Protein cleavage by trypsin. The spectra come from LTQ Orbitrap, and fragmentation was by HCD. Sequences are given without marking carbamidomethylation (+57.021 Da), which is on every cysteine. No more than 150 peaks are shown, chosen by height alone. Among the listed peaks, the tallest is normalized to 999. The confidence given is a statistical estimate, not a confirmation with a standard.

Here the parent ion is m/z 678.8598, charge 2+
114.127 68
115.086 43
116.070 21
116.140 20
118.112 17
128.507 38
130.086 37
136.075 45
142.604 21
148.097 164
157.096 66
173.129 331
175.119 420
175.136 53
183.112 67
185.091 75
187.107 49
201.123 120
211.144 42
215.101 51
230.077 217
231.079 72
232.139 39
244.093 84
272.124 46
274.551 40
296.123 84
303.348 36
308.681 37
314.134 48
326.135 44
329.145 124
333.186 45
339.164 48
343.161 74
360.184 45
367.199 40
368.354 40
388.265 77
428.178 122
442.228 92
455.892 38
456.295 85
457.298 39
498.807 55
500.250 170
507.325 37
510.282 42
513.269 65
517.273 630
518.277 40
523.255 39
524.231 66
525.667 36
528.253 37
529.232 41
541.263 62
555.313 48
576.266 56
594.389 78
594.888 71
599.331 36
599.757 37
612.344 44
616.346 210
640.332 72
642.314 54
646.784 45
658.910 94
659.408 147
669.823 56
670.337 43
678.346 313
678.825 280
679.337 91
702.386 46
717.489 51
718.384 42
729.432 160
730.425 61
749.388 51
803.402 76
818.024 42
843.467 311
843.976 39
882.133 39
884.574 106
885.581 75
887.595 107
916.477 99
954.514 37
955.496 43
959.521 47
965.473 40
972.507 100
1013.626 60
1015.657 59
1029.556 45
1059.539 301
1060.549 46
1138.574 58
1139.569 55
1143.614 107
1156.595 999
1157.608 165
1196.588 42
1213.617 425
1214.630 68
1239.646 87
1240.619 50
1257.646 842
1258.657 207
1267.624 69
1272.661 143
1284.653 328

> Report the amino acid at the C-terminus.
The residue is arginine (R).

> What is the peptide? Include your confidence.
1. (me2)-ATPSENLVPSSAR | 90%

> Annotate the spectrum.
175.119 -> y1; 333.186 -> y3; 517.273 -> y5; 616.346 -> y6; 729.432 -> y7; 843.467 -> y8; 972.507 -> y9; 1059.539 -> y10; 1156.595 -> y11; 1257.646 -> y12; 201.123 -> b2; 500.250 -> y5-NH3; 954.514 -> y9-H2O; 955.496 -> y9-NH3; 1138.574 -> y11-H2O; 1239.646 -> y12-H2O; 1240.619 -> y12-NH3; 183.112 -> b2-H2O; 367.199 -> b4-H2O; 173.129 -> a2; 670.337 -> p-NH3 2+; 157.096 -> internal-PS-CO; 185.091 -> internal-PS; 244.093 -> internal-EN; 272.124 -> internal-PSS; 296.123 -> internal-PSE-H2O; 314.134 -> internal-PSE; 343.161 -> internal-PSSA; 428.178 -> internal-PSEN; 541.263 -> internal-PSENL; 640.332 -> internal-PSENLV; 518.277 -> y5 M+1; 1060.549 -> y10 M+1; 1139.569 -> y11-H2O M+1; 1157.608 -> y11 M+1; 1258.657 -> y12 M+1

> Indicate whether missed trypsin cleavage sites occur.
Count: 0.

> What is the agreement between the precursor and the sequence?
+0.4 ppm, based on a calculated m/z of 678.8595.

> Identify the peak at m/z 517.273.
m/z 517.273 = y5; the last 5 residues (PSSAR), charge 1+.